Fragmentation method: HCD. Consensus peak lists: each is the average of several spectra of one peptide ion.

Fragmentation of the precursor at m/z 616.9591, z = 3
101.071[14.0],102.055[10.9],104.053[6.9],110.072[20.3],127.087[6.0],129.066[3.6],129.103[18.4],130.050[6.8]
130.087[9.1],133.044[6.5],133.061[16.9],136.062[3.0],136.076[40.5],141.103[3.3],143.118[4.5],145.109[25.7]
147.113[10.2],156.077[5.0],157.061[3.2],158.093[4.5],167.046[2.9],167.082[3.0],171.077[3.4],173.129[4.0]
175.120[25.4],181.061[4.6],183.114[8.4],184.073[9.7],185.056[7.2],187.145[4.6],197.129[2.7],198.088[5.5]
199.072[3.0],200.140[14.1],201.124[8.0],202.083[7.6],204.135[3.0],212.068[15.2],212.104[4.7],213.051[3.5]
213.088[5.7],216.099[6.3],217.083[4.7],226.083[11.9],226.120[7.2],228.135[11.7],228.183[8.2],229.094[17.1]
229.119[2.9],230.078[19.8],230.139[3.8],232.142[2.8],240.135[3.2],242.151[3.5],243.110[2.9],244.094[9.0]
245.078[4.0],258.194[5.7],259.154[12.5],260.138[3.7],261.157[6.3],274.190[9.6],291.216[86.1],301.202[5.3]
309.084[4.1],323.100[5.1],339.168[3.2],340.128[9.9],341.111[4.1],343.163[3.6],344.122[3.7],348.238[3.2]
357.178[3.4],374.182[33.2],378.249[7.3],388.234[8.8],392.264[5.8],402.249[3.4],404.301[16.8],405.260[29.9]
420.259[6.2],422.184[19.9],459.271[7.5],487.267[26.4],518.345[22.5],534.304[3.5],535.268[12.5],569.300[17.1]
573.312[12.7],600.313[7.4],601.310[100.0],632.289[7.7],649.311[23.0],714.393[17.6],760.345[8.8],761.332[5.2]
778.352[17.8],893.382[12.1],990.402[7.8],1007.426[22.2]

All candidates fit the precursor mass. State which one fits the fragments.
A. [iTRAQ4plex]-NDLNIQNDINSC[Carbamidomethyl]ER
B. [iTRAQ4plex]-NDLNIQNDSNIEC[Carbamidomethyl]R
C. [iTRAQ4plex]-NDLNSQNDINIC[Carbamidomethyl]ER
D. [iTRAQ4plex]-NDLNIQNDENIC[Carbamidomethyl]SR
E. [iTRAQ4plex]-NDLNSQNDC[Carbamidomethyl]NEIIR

Chosen: D ([iTRAQ4plex]-NDLNIQNDENIC[Carbamidomethyl]SR).

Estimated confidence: 0.99
Peak labels:
ion	m/z
y1	175.120
y3	422.184
y4	535.268
y5	649.311
y6	778.352
y7	893.382
y8	1007.426
b1	259.154
b2	374.182
b3	487.267
b4	601.310
b5	714.393
y1-NH3	158.093
y5-NH3	632.289
y6-H2O	760.345
y6-NH3	761.332
y8-NH3	990.402
a3	459.271
a4	573.312
int. ENI-H2O	339.168
int. DLN	343.163
int. ENI	357.178
imm. Q	101.071
imm. E	102.055
imm. C(cam)	133.044
cleaved tag	145.109